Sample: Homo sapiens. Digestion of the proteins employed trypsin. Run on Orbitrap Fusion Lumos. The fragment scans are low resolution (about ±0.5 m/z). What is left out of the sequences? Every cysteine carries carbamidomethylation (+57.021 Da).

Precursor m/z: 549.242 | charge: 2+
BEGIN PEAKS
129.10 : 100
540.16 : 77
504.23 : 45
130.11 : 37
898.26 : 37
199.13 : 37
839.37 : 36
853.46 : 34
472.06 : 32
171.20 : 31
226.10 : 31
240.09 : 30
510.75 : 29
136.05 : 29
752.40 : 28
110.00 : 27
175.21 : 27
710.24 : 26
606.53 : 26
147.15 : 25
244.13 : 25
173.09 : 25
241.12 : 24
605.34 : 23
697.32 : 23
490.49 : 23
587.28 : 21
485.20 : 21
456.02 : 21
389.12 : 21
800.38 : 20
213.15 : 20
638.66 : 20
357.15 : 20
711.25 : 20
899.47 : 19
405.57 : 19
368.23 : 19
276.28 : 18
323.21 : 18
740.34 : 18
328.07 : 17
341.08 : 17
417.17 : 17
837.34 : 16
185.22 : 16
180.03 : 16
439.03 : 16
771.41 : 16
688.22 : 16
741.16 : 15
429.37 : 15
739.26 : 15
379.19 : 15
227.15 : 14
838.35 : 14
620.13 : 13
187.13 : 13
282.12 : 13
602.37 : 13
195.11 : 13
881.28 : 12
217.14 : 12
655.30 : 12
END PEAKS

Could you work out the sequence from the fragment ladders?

The 2+ precursor ion, m/z 549.242, has neutral mass 1096.469 Da.

y ions read from the C-terminal end; the starting point is water plus a proton (19.018):
y1 175.21: +156.19 = R
y2 276.28: +101.07 = T
y3 389.12: +112.84 = L/I
y4 504.23: +115.11 = D
y5 605.34: +101.11 = T
y6 752.40: +147.06 = a gap consistent with F, or M(+15.99)
y7 881.28: +128.88 = E
Final y -> MH+: 216.20 = a mass that would fit D + T, or E + S

These singly charged ions give only part of the sequence: <gap 216.20>E<gap 147.06>TDLTR. Each L may be isoleucine.

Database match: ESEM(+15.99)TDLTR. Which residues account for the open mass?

216.20 = ES (calculated 216.075)
147.06 = M(+15.99) (calculated 147.035)
The whole peptide comes to 1096.471 Da, against 1096.469 measured.

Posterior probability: 0.99
What each peak is: y1 at 175.21 | b2-18 at 199.13 | b2 at 217.14 | y2 at 276.28 | b3-18 at 328.07 | y3 at 389.12 | y4 at 504.23 | parent-18(2+) at 540.16 | y5 at 605.34 | y6 at 752.40 | y7 at 881.28